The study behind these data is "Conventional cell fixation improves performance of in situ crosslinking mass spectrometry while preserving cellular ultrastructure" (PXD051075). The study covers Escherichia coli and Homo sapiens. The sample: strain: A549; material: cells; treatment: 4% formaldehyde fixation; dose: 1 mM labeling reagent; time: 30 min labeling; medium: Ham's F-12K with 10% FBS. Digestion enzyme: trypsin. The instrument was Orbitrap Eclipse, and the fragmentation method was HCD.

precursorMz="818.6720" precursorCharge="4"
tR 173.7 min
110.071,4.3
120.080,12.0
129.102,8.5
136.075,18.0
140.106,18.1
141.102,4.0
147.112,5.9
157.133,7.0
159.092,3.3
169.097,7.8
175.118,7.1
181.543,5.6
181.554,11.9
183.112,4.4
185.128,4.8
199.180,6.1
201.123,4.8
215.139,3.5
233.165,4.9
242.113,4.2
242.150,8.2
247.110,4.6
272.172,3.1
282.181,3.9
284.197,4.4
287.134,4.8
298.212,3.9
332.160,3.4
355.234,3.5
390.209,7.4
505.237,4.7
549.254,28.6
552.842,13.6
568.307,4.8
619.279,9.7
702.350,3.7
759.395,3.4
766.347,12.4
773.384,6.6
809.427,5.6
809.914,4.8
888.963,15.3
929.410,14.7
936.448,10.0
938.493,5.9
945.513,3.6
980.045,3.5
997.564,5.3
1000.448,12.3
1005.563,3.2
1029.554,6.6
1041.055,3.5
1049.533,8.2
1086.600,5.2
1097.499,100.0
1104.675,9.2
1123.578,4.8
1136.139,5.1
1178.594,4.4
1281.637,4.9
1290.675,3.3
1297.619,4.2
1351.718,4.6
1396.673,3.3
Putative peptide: MKEIAEAYLGK[Propionyl]TVTNAVVTVPAYFNDSQR
P(correct): 90%
Modifications: propionylation on K11 | Molecular formula: C146H231N37O46S | Precursor mass error: -0.2 ppm | Taxon: Homo sapiens | Neutral mass: 3270.659 Da | Order taken from the database: M1-E6, G10-K11, T12-A16, T19-V20, S27-Q28
Peak annotations:
y1+: 175.12
y3+: 390.21
y4+: 505.24
y5+: 619.28
y6+: 766.35
y7+: 929.41
y8+: 1000.45
y9+: 1097.50
y9++: 549.25
y11+: 1297.62
y12+: 1396.67
b6+: 702.35
b7+: 773.38
b8+: 936.45
b9+: 1049.53
b11+: 1290.68
b16++: 888.96
b17++: 938.49
b19-H2O++: 1029.55
internal-PA-CO: 141.10
internal-IA-CO: 157.13
internal-PA: 169.10
internal-TV-H2O: 183.11
internal-IA: 185.13
internal-TV: 201.12
internal-GK[Propionyl]: 242.15
internal-TNA: 287.13
internal-PAY: 332.16
internal-LGK[Propionyl]: 355.23
Imm-F: 120.08
Imm-Y: 136.08